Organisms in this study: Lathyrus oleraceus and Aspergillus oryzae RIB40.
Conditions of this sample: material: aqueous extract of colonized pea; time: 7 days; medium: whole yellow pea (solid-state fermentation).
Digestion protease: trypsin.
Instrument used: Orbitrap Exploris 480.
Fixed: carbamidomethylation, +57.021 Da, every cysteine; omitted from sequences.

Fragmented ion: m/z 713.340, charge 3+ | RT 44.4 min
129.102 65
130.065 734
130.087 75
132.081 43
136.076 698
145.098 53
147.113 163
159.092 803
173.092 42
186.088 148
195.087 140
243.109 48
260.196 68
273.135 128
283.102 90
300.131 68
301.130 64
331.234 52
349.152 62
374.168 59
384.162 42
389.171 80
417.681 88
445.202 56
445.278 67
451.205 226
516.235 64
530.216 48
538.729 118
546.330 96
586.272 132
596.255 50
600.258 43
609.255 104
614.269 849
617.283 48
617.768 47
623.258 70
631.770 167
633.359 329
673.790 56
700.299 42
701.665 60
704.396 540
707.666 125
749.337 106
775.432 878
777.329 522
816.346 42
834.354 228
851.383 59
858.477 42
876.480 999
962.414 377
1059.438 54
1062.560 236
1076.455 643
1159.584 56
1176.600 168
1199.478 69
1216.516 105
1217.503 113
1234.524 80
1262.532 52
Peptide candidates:
- HGAGGAYYGQNWTAASTNAIK [confident, 99%]
Mods: none
Elemental formula: C94H136N28O30
Share of listed intensity explained: 85%
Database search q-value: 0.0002
Protein match: DNA, SC005 (AO090005000254, Q2USX2)
Position in protein: 212-232
Labelled peaks:
* 147.113 = y(1)
* 260.196 = y(2)
* 331.234 = y(3)
* 445.278 = y(4)
* 546.330 = y(5)
* 633.359 = y(6)
* 704.396 = y(7)
* 775.432 = y(8)
* 876.480 = y(9)
* 1062.560 = y(10)
* 1176.600 = y(11)
* 195.087 = b(2)
* 451.205 = b(6)
* 614.269 = b(7)
* 777.329 = b(8)
* 389.171 = b(8)^2+
* 834.354 = b(9)
* 417.681 = b(9)^2+
* 962.414 = b(10)
* 1076.455 = b(11)
* 538.729 = b(11)^2+
* 1262.532 = b(12)
* 631.770 = b(12)^2+
* 129.102 = y(1)-18
* 130.087 = y(1)-17
* 858.477 = y(9)-18
* 1159.584 = y(11)-17
* 596.255 = b(7)-18
* 816.346 = b(9)-18
* 1059.438 = b(11)-17
* 530.216 = b(11)-17^2+
* 623.258 = b(12)-17^2+
* 673.790 = b(13)-17^2+
* 586.272 = a(7)
* 749.337 = a(8)
* 707.666 = parent-17^3+
* 145.098 = internal TA-28
* 173.092 = internal TA
* 186.088 = internal GQ
* 243.109 = internal QN
* 273.135 = internal NW-28
* 300.131 = internal GQN
* 301.130 = internal NW
* 349.152 = internal YGQ
* 374.168 = internal ASTN
* 136.076 = immonium Y
* 159.092 = immonium W